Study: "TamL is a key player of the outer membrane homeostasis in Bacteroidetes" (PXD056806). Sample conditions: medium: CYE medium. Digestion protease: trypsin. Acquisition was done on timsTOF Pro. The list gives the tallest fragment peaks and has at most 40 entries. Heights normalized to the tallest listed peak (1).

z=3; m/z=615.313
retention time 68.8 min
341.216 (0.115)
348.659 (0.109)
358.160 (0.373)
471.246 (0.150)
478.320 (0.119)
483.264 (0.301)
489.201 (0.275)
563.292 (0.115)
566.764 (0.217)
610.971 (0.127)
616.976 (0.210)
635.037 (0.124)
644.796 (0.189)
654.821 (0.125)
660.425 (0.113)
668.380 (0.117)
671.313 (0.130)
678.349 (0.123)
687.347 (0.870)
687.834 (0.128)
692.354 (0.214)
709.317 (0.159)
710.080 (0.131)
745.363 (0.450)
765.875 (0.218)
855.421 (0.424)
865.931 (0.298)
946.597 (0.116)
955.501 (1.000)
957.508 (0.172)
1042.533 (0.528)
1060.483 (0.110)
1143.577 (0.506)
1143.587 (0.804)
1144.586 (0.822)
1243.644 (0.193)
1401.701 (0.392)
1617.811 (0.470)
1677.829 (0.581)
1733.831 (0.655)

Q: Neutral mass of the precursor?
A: Subtract 1.00728 from the m/z and multiply the result by 3: 1842.917 Da.

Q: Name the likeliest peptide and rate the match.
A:
1. IDELMVTSPIFDHQAK: 99%

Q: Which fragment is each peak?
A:
- y4, 483.264
- y6, 745.363
- y8, 955.501
- y9, 1042.533
- y10, 1143.577
- y12^2, 687.347
- y15^2, 865.931
- b3, 358.160
- b4, 471.246
- y10-18^2, 563.292
- y12-18^2, 678.349
- internal-DELM, 489.201

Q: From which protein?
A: Luciferase-like monooxygenase (BKM63_11090, A0A1J7BTY3), residues 303 to 318; the same sequence is also encoded elsewhere (other genes: 1).

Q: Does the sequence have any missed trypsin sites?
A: Zero.

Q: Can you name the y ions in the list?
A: y4, y6, y8, y9, y10, y12 and y15.

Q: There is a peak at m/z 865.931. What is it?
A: The identity of the m/z 865.931 peak is y15^2: the last 15 residues (DELMVTSPIFDHQAK), charge 2+.